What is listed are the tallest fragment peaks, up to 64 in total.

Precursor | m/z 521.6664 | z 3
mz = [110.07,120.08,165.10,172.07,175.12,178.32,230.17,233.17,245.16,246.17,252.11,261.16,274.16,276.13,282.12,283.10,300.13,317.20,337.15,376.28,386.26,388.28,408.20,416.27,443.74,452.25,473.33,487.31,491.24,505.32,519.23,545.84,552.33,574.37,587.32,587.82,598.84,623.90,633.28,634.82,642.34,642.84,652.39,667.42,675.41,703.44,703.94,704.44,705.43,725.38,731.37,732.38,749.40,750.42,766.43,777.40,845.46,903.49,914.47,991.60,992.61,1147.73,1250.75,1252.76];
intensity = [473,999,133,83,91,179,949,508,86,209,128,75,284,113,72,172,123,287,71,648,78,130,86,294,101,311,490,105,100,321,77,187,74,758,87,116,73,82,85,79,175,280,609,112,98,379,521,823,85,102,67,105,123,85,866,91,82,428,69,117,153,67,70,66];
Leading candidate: [TMT6plex]-SVPGYK[TMT6plex]PK[TMT6plex] (confidence 90%)
Modifications: a TMT 6/10/11-plex tag on the N-terminus, a TMT 6/10/11-plex tag on K6 and a TMT 6/10/11-plex tag on K8
Explained intensity: 27%
Protein: PHD finger protein 10 (PHF10, Q8WUB8)
Residues: 366-373
Precursor neutral mass: 1561.977 Da
Residues the ladder does not order: P3-K6
Peak identities: 230.17: tag ion | 317.20: b1 | 376.28: y1 | 388.28: a2 | 416.27: b2 | 473.33: y2 | 545.84: b6(2+) | 552.33: b4-18 | 574.37: y6(2+) | 623.90: y7(2+) | 675.41: int PGYK[TMT6plex] | 1147.73: y6

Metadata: The sample derives from Homo sapiens. The study tests whether reduced nicotinamide mononucleotide (NMNH) raises NAD+ and NADH more strongly than NMN and how it affects glycolysis, the TCA cycle and cell growth. Proteomics of human cultured cells treated with NMNH or control used TMT sixplex labelling, so each run holds a mix of conditions, apparently split into HPLC fractions. Experimental condition: material: cultured cells. Proteolytic enzyme: trypsin. Setup: Orbitrap Fusion Lumos, HCD.